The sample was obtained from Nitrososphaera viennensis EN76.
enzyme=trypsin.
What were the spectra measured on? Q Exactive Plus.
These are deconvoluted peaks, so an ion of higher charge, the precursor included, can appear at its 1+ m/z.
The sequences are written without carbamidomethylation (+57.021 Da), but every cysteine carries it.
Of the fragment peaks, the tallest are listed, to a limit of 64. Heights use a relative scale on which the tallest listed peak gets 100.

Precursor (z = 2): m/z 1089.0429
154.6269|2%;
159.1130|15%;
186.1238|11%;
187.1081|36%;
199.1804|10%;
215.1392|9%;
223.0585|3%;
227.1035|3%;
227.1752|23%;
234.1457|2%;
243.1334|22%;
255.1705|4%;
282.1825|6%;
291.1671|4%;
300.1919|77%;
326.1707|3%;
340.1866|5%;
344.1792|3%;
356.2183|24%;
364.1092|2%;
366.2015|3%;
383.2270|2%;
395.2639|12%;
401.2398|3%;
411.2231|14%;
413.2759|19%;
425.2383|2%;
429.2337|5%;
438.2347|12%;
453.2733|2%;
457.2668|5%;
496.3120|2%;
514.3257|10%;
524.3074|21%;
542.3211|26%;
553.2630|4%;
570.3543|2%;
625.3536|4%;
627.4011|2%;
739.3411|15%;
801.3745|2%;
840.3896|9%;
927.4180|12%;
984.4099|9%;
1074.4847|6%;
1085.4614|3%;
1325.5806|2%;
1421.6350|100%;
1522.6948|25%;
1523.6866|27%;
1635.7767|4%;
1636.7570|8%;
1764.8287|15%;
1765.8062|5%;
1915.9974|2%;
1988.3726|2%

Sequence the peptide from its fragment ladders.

The precursor at m/z 1089.0429, charge 2+, has a neutral mass of 2176.071 Da.

We read the y series from the C-terminus, starting from water plus a proton (19.018):
y2 234.1457: +215.1279 = perhaps K + S (order unknown)
y3 291.1671: +57.0214 = G
y4 438.2347: +147.0676 = F
y5 553.2630: +115.0283 = D
y6 739.3411: +186.0781 = W
y7 840.3896: +101.0485 = T
y8 927.4180: +87.0284 = S
y9 1074.4847: +147.0667 = F
y ion 1421.6350: +347.1503 = a stretch of undetermined residues
y ion 1522.6948: +101.0598 = T
y ion 1635.7767: +113.0819 = L/I
y ion 1764.8287: +129.0520 = E
MH+ exceeds the last y ion by 412.25, corresponding to a stretch of undetermined residues

The b ladder begins at 1.007 (a proton) and is read from the N-terminus:
b2 187.1081: +186.1008 = perhaps S + V (order unknown)
b3 300.1919: +113.0838 = L/I
b4 413.2759: +113.0840 = L/I
b5 542.3211: +129.0452 = E

Putting the steps together: [186.1008]LLELT[347.1503]FSTWDFG[215.1279]. This is not a full sequence. L stands for leucine or isoleucine, which have the same mass.

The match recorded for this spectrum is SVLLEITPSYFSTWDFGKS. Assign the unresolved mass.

186.1008 Da is SV, whose residues add up to 186.100.
347.1503 Da is PSY, whose residues add up to 347.148.
215.1279 Da is KS, whose residues add up to 215.127.
The peptide's calculated mass is 2176.073 Da.

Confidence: high
Fragment ions:
1421.64	y12
300.19	b3
187.11	b2
1523.69	y13 isotope
542.32	b5
1522.69	y13
356.22	internal-LLE
227.18	internal-LL
243.13	internal-LE
524.31	b5-H2O
413.28	b4
159.11	a2
739.34	y6
1764.83	y15
927.42	y8
395.26	b4-H2O
438.23	y4
186.12	internal-GK
199.18	internal-LL-CO
514.33	a5
215.14	internal-IT
840.39	y7
282.18	b3-H2O
1074.48	y9
457.27	internal-LEIT
291.17	y3
553.26	y5
1635.78	y14
326.17	internal-EIT-H2O
344.18	internal-EIT
234.15	y2